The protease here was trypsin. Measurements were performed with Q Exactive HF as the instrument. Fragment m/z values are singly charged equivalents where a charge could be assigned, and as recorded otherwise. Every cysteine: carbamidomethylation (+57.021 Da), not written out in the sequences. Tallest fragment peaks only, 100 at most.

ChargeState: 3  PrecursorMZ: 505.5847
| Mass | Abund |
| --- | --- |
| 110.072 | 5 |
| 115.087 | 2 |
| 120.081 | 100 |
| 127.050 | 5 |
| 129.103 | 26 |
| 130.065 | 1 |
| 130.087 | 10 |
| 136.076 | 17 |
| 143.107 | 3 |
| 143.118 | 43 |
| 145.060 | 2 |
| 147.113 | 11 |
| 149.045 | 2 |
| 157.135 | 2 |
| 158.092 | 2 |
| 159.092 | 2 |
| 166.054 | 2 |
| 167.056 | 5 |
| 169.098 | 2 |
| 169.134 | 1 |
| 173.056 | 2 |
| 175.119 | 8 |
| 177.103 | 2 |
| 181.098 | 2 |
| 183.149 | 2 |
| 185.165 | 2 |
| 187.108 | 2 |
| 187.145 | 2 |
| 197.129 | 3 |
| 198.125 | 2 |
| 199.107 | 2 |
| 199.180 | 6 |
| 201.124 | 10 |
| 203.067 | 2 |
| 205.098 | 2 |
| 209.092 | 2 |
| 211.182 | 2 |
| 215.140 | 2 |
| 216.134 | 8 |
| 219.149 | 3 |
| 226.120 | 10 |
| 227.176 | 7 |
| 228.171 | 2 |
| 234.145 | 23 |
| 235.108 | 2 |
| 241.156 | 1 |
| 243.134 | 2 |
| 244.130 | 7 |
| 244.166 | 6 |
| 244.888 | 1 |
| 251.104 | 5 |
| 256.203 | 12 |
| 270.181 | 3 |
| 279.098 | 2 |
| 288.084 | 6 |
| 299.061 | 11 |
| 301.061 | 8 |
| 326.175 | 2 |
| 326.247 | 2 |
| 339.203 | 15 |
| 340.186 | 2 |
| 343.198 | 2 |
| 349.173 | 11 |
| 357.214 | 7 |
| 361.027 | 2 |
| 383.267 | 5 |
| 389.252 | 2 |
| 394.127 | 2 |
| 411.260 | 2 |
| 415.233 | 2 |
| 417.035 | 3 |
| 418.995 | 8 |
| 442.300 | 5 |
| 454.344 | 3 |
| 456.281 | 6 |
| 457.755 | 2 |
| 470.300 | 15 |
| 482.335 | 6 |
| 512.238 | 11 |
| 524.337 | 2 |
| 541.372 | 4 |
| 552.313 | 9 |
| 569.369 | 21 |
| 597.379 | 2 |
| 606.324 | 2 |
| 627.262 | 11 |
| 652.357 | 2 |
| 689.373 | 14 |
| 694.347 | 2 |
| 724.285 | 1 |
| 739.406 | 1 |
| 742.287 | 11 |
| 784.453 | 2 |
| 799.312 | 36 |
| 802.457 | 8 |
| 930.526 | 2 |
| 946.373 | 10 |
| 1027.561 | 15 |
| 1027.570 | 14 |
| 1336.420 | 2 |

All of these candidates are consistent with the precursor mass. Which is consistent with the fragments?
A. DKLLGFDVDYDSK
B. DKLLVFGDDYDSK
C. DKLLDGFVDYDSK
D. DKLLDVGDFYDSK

It is B, DKLLVFGDDYDSK.

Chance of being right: 0.99
Ions assigned: 147.113: y1, 234.145: y2, 349.173: y3, 512.238: y4, 627.262: y5, 742.287: y6, 799.312: y7, 946.373: y8, 244.130: b2, 357.214: b3, 470.300: b4, 569.369: b5, 129.103: y1-H2O, 130.087: y1-NH3, 724.285: y6-H2O, 226.120: b2-H2O, 339.203: b3-H2O, 340.186: b3-NH3, 216.134: a2, 442.300: a4, 541.372: a5, 145.060: internal GD-CO, 173.056: internal GD, 177.103: internal FG-CO, 199.180: internal LL-CO, 203.067: internal DS, 205.098: internal FG, 227.176: internal LL, 251.104: internal DY-CO, 279.098: internal DY, 288.084: internal GDD, 326.247: internal LLV, 394.127: internal DDY, 120.081: imm(F), 136.076: imm(Y)